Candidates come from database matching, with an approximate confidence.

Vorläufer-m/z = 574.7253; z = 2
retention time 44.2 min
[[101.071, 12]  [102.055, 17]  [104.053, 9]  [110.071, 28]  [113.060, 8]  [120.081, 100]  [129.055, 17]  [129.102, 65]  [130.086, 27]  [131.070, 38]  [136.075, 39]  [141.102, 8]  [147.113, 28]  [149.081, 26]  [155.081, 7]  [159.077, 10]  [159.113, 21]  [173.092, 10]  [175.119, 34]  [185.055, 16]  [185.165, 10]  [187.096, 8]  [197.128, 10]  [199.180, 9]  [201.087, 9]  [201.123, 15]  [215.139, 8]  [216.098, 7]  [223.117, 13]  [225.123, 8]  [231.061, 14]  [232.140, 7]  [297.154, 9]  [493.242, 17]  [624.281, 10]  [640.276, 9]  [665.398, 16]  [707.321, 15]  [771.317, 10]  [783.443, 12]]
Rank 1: DDFM[+15.9949]MGASMK (0.50) / DDFMM[+15.9949]GASMK (0.45)
Protein match: RRP15-like protein (Rrp15, Q9CYX7); Residues: 250-259; Taxon: Mus musculus; Precursor neutral mass: 1147.436 Da
Assignments (best match): immonium M (104.053), immonium F (120.081), y1-H2O (129.102), y1-NH3 (130.086), y1 (147.113), GAS internal (216.098), b2 (231.061), y5 (493.242), y6 (624.281), y7-CH4SO (707.321), y7 (771.317)

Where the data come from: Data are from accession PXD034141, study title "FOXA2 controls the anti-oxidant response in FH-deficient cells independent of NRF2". The sample was sourced from Mus musculus. Sample details: strain: Fh1-/- clone 1 cell line; material: cells; genotype: Fh1 knockout; time: 48 hours culture; extract: RIME immunoprecipitation, on-bead tryptic digest. Protease used: trypsin. Spectra were recorded on Q Exactive HF using HCD fragmentation.